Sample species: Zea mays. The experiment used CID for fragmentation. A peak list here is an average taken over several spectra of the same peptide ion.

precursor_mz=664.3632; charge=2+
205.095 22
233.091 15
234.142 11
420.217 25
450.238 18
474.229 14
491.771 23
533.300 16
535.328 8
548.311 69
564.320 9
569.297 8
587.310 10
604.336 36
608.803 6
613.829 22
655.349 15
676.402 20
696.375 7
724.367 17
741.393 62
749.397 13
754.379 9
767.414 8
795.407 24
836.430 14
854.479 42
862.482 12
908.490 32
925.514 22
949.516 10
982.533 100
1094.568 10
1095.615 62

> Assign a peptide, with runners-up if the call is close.
TMLGALHAIWSK [confident]

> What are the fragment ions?
m/z 205.095: a2
m/z 233.091: b2
m/z 234.142: y2
m/z 420.217: y3
m/z 474.229: b5
m/z 491.771: y9(2+)
m/z 533.300: y4
m/z 548.311: y10(2+)
m/z 569.297: b6-18
m/z 587.310: b6
m/z 604.336: y5
m/z 613.829: y11(2+)
m/z 655.349: prec-18(2+)
m/z 696.375: a7
m/z 724.367: b7
m/z 741.393: y6
m/z 767.414: a8
m/z 795.407: b8
m/z 854.479: y7
m/z 908.490: b9
m/z 925.514: y8
m/z 982.533: y9
m/z 1094.568: b10
m/z 1095.615: y10